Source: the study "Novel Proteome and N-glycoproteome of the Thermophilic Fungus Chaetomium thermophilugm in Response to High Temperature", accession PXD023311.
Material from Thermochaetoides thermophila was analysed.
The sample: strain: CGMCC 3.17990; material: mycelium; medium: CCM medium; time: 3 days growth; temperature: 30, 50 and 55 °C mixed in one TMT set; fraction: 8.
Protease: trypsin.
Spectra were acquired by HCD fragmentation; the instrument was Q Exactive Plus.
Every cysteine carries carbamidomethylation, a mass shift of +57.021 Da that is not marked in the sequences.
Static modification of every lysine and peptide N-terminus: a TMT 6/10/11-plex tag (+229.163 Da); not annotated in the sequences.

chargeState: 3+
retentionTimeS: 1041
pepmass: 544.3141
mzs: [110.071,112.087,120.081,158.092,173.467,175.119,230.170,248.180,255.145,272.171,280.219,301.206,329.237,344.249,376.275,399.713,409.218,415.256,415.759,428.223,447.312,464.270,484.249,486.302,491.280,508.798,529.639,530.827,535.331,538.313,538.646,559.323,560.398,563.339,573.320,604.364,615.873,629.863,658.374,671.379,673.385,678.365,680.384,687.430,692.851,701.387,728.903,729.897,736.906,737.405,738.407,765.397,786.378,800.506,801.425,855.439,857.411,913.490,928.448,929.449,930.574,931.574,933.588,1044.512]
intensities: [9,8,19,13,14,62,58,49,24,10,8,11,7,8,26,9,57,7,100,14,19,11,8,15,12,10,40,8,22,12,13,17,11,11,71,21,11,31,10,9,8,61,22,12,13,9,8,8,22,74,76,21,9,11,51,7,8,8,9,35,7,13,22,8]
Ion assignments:
112.087: immonium R-17
158.092: y1-17
175.119: y1
230.170: whole tag
255.145: y2-17
272.171: y2
415.759: b4^2
486.302: y4
508.798: b5^2
538.313: precursor-18^3
538.646: precursor-18^3+i
573.320: b6^2
629.863: b7^2
671.379: b8-18^2
680.384: b8^2
801.425: y6
1044.512: y9
Suggested sequence: KGADWELTPR
Probability: 99%
PTMs: only the fixed ones; Molecular formula: C68[13C]8H121N17[15N]2O20; Monoisotopic mass: 1629.9244 Da; Cleavages seen: 7 of 9; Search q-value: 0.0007; Protein: Trehalose-6-phosphate synthase-like protein (CTHT_0049680, G0SBC0); Protein positions: 156-165; Neutral mass: 1629.920 Da
Probable second peptide in the scan: AYVDSFR (2+, m/z 543.79): y3 409.218, b2 464.270, b3 563.339, b4 678.365, b5 765.397, y6 786.378